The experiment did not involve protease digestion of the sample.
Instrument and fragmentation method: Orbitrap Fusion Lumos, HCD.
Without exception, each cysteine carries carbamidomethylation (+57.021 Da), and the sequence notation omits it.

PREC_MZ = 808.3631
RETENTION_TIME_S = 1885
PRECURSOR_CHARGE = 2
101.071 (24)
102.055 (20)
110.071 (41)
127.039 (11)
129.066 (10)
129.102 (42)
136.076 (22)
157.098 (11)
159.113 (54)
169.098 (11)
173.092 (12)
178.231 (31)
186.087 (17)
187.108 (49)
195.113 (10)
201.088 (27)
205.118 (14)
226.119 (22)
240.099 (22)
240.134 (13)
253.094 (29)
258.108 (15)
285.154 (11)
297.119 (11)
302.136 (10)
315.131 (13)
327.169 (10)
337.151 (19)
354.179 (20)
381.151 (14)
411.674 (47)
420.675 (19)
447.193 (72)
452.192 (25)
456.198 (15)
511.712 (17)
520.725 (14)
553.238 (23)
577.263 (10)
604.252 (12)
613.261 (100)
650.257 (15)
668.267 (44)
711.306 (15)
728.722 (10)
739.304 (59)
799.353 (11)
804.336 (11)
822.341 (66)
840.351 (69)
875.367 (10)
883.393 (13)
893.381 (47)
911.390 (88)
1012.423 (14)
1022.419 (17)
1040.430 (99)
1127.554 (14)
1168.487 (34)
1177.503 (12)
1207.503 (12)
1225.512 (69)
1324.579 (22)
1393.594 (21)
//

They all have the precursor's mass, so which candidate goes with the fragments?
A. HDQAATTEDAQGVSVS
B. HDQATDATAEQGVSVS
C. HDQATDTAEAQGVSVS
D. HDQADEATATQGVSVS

B fits best.

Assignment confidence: high
Peak labels:
205.118	y2
253.094	b2
381.151	b3
452.192	b4
553.238	b5
668.267	b6
739.304	b7
840.351	b8
420.675	b8^2
911.390	b9
456.198	b9^2
1040.430	b10
520.725	b10^2
1168.487	b11
1225.512	b12
613.261	b12^2
1324.579	b13
187.108	y2-18
650.257	b6-18
822.341	b8-18
411.674	b8-18^2
893.381	b9-18
447.193	b9-18^2
1022.419	b10-18
511.712	b10-18^2
1207.503	b12-18
604.252	b12-18^2
1393.594	b14-18
711.306	a7
883.393	a9
799.353	p-18^2
129.102	internal GV-28
157.098	internal GV
173.092	internal AT
186.087	internal QG
201.088	internal AE
240.099	internal EQ-18
258.108	internal EQ
285.154	internal QGV
302.136	internal TAE
315.131	internal DQA
101.071	immonium Q
102.055	immonium E
110.071	immonium H